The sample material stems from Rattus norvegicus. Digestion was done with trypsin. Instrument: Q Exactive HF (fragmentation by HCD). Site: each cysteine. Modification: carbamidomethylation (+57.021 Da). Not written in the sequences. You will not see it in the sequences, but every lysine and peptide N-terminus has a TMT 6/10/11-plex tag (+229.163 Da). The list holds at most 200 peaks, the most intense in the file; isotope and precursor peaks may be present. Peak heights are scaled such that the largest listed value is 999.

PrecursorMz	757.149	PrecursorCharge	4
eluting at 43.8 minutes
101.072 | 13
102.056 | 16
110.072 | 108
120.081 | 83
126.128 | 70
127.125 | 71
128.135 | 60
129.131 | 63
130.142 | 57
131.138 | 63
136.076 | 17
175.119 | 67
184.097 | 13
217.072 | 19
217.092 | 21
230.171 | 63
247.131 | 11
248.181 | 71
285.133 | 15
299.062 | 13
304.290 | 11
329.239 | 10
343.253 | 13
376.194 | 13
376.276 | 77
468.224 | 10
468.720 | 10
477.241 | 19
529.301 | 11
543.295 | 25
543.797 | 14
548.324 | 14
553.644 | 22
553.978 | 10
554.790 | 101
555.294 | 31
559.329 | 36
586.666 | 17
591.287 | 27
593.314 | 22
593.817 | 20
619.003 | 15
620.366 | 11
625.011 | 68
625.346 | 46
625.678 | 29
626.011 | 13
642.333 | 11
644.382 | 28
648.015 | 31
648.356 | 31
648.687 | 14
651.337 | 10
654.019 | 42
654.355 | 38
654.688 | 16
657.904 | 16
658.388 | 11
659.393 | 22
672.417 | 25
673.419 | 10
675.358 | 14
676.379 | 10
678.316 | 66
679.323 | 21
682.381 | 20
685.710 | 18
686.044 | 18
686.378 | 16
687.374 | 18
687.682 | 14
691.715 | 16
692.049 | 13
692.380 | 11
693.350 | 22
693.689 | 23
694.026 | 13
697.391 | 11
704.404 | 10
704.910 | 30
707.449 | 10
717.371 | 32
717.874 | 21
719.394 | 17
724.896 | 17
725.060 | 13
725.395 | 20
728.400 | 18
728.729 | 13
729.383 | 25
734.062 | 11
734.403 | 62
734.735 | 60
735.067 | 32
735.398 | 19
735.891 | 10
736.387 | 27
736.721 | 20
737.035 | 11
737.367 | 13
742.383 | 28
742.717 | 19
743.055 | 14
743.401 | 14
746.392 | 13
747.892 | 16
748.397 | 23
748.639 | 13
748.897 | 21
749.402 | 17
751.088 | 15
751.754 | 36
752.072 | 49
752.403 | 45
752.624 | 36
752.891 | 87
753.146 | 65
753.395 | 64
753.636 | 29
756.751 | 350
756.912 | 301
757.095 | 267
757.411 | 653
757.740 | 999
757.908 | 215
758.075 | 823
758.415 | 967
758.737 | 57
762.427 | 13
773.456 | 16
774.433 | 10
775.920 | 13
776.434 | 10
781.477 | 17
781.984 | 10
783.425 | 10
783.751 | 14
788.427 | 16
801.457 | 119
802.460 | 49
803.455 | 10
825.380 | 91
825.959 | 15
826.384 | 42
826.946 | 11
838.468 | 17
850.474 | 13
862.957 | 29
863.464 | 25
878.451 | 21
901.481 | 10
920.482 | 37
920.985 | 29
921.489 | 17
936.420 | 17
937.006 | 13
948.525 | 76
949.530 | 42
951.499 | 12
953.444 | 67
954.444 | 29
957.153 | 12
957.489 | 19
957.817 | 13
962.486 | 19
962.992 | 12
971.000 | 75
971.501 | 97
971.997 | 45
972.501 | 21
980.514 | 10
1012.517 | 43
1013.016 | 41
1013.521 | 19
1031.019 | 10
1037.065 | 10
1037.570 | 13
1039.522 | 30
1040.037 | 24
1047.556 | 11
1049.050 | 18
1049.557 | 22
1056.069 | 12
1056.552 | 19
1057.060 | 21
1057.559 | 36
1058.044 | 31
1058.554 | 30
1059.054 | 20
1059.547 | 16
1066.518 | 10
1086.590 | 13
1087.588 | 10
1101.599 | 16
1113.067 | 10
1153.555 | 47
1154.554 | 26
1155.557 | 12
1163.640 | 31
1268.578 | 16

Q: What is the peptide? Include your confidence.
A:
#1 ISELEFHTDKVDSIQFSNTSNR, very strong, 99%

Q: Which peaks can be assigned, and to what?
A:
b(5)	801.457
imm. H	110.072
y(15)^2+ isotope	971.501
y(7)	825.380
p-NH3^4+	752.891
imm. F	120.081
b(6)	948.525
y(15)^2+	971.000
tag reporter	127.125
tag reporter	126.128
b(12)^3+	625.011
y(1)	175.119
y(8)	953.444
y(6)	678.316
p-NH3^4+ isotope	753.146
p-NH3^4+ 2nd isotope	753.395
whole tag	230.171
tag reporter	131.138
tag reporter	129.131
b(15)^3+	734.403
tag reporter	128.135
b(15)^3+ isotope	734.735
tag reporter	130.142
b(5) isotope	802.460
y(10)	1153.555
b(12)^3+ isotope	625.346
y(15)^2+ 2nd isotope	971.997
b(13)^3+	654.019
y(7) isotope	826.384
b(6) isotope	949.530
b(13)^3+ isotope	654.355
y(14)^2+	920.482
b(3)	559.329
b(15)^3+ 2nd isotope	735.067
y(16)^2+	1039.522
y(8) isotope	954.444
y(13)^2+	862.957
b(12)^3+ 2nd isotope	625.678
y(14)^2+ isotope	920.985
y(17)^3+	742.383
y(5)	591.287
y(10) isotope	1154.554
y(13)^2+ isotope	863.464
b(4)	672.417
b(7)^2+	543.295
y(16)^3+ isotope	693.689
b(10)^3+	553.644
y(16)^3+	693.350
internal-KVDS	659.393
y(6) isotope	679.323
y(15)^2+ 3rd isotope	972.501
y(15)-NH3^2+	962.486
y(4)	477.241
b(15)^3+ 3rd isotope	735.398
y(17)^3+ isotope	742.717
b(11)^3+	586.666
y(14)^2+ 2nd isotope	921.489
y(8)-NH3	936.420
b(13)^3+ 2nd isotope	654.688
b(14)^3+	691.715
imm. E	102.056
a(5)	773.456
y(11)	1268.578
internal-FH	285.133
y(17)^3+ 2nd isotope	743.055
b(7)^2+ isotope	543.797
b(12)^3+ 3rd isotope	626.011
b(1)	343.253
imm. Q	101.072
b(12)^2+	937.006
b(14)^3+ isotope	692.049
y(16)^3+ 2nd isotope	694.026
y(3)	376.194
b(14)^2+ isotope	1037.570
y(10) 2nd isotope	1155.557
y(15)-NH3^2+ isotope	962.992
b(14)^3+ 2nd isotope	692.380
b(9)-H2O^2+	642.333
y(17)^2+	1113.067
b(10)^3+ isotope	553.978
y(16)-NH3^2+	1031.019
y(9)	1066.518
b(16)^3+	783.425
b(13)^2+	980.514
b(4) isotope	673.419
b(14)^2+	1037.065
b(9)^2+	651.337
y(8)-H2O^2+	468.224
y(8)-NH3^2+	468.720